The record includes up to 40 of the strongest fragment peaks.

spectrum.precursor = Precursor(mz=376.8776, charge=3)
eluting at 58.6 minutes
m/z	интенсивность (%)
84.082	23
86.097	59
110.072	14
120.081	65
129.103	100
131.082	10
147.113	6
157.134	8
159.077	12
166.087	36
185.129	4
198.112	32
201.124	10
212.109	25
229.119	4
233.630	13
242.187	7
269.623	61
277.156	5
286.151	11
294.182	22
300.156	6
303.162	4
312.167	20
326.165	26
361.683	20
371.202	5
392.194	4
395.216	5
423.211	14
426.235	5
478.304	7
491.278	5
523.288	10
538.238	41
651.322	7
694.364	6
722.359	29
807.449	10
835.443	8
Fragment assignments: y1 166.087, y2 294.182, y4 478.304, b2 286.151, b3 423.211, b3^2+ 212.109, b4 538.238, b4^2+ 269.623, b5 651.322, b5^2+ 326.165, b6 722.359, b6^2+ 361.683, b7 835.443, y2-NH3 277.156, a3 395.216, a6 694.364, a7 807.449, p-NH3^3+ 371.202, int. IA-CO 157.134, int. IA 185.129, int. DI-CO 201.124, int. DI 229.119, int. IK 242.187, int. DIA 300.156, imm K-NH3 84.082, imm L/I 86.097, imm H 110.072, imm F 120.081
What it could be:
* REHDIAIKF	99%
Mods: none; Molecular formula: C51H81N15O14; Calculated mass: 1127.6087 Da; Share of listed intensity explained: 71%; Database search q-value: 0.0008; Protein: Cell division cycle protein 27 homolog (CDC27, P30260); Protein positions: 581-589; Protein's organism: Homo sapiens; Order not fixed by the main ion series: R1-E2

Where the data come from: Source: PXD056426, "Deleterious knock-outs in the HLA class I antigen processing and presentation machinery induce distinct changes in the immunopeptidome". The sample under study is from Homo sapiens. The study examines how knocking out single genes of the HLA class I antigen processing and presentation machinery (B2M, TAP1, TAP2, TAPBP, IRF2, PDIA3, ERAP1, GANAB, SPPL3, CANX, CALR) in isogenic HAP1 cells changes the presented immunopeptidome compared with wild type cells. Three biological replicates per clone were immunoprecipitated for HLA-I peptides and measured by DDA and DIA, alongside shotgun proteomics. Sample details: strain: HAP1; material: cultured cells; extract: HLA class I immunopeptides (W6/32 immunoprecipitation). The analysis was done without digesting the sample with a protease. How were the spectra acquired? On Q Exactive HF, using HCD.